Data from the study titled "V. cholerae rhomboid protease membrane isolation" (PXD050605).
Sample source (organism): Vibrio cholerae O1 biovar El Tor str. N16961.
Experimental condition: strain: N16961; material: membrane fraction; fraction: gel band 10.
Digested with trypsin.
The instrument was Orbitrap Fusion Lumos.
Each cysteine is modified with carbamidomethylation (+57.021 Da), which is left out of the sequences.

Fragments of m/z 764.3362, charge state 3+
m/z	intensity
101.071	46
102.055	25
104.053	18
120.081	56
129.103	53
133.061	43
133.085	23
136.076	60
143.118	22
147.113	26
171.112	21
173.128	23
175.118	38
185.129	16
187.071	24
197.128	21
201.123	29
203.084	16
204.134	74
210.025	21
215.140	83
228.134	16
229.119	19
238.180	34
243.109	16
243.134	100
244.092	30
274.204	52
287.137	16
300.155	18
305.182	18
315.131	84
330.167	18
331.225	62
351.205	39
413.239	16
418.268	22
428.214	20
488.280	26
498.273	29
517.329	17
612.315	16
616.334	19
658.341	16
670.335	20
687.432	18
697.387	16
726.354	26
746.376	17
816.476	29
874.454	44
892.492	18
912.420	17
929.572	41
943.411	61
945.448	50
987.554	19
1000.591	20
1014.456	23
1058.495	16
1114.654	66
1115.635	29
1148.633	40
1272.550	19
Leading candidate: LEIGEQMM[Oxidation]ASGNAGCNNFFGK
Match confidence: tentative
Competing matches: LEIGEQM[Oxidation]MASGNAGCNNFFGK, tentative
Protein: Heat shock protein HslJ (VC_1663, Q9KRH9) | Location: 61-81 | Taxon: Vibrio cholerae | Precursor neutral mass: 2289.987 Da
Peak annotations, taking the likeliest candidate:
101.071	imm Q
102.055	imm E
104.053	imm M
120.081	imm F
129.103	y1-H2O
147.113	y1
204.134	y2
215.140	a2
243.109	int. GNA
243.134	b2
300.155	int. EIG
351.205	y3
413.239	b4
428.214	int. IGEQ
498.273	y4
612.315	y5
670.335	b6
726.354	y6
943.411	y8
1014.456	y9
1272.550	y12
Apparently also in the isolation window: ADQVNALEAVVIASK/2 at m/z 764.43, with b2 187.071, y3 305.182, b3 315.131, y4 418.268, y9 929.572, y11 1114.654